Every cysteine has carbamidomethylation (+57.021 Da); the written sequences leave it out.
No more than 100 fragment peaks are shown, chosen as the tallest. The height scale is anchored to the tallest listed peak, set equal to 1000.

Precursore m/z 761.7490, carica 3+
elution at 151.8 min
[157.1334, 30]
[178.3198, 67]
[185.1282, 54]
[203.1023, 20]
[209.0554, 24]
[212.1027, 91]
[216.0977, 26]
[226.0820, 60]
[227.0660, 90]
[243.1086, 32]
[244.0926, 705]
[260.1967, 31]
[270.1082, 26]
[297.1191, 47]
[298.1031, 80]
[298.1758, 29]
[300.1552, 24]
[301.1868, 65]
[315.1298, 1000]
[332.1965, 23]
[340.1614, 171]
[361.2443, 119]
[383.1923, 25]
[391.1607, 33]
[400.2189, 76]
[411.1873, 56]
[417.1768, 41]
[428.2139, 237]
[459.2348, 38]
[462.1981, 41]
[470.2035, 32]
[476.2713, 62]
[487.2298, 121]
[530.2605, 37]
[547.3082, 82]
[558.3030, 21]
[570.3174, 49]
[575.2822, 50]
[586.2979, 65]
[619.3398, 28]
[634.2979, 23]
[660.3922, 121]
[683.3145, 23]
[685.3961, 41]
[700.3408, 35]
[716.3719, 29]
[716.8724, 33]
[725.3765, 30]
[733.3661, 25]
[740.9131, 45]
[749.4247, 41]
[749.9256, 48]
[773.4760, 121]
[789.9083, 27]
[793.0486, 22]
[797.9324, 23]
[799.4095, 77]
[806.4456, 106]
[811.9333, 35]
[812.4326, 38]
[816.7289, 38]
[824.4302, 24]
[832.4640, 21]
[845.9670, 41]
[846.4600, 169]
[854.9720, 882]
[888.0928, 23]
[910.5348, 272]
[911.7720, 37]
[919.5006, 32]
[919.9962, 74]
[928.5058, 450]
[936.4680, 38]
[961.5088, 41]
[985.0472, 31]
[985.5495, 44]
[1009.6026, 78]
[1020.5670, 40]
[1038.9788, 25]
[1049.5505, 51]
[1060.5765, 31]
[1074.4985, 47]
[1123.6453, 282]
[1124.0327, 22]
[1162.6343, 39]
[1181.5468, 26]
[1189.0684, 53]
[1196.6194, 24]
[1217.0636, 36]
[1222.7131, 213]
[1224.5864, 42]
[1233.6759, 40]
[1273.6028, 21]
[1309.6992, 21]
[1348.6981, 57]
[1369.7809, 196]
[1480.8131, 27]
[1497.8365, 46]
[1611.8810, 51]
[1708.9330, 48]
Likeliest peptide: DQALFPNQFVNVHLLADTLK (0.90)
Theoretical neutral mass: 2282.2059 Da
Precursor mass error: +8.4 ppm
Explained intensity: 80%
Bonds covered: 17 of 19
Order not fixed by the main ion series: D1-Q2, L19-K20
Fragment ions: 157.1334 int. AL-CO, 185.1282 int. AL, 212.1027 int. PN, 216.0977 a2, 226.0820 b2-H2O, 227.0660 b2-NH3, 243.1086 int. NQ, 244.0926 b2, 260.1967 y2, 297.1191 b3-H2O, 298.1031 b3-NH3, 300.1552 int. LAD, 315.1298 b3, 332.1965 int. ALF, 340.1614 int. PNQ, 361.2443 y3, 400.2189 a4, 411.1873 b4-NH3, 428.2139 b4, 476.2713 y4, 487.2298 int. FPNQ, 547.3082 y5, 575.2822 b5, 586.2979 int. PNQFV, 660.3922 y6, 685.3961 y12^2+, 700.3408 int. PNQFVN, 740.9131 y13-NH3^2+, 749.4247 y13^2+, 749.9256 y13^2+ M+1, 773.4760 y7, 797.9324 y14-NH3^2+, 806.4456 y14^2+, 845.9670 y15-H2O^2+, 846.4600 y15-NH3^2+, 854.9720 y15^2+, 910.5348 y8, 919.5006 y16-H2O^2+, 919.9962 y16-NH3^2+, 928.5058 y16^2+, 985.0472 y17^2+, 985.5495 y17^2+ M+1, 1009.6026 y9, 1020.5670 y18^2+, 1123.6453 y10, 1222.7131 y11, 1369.7809 y12, 1480.8131 y13-NH3, 1497.8365 y13, 1611.8810 y14, 1708.9330 y15

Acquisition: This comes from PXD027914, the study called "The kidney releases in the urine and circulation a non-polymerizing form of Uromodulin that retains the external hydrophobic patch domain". Sample conditions: organism: Homo sapiens; method: Orbitrap Fusion Lumos, trypsin digest, EThcD. Digested with trypsin. The spectra were recorded with HCD fragmentation.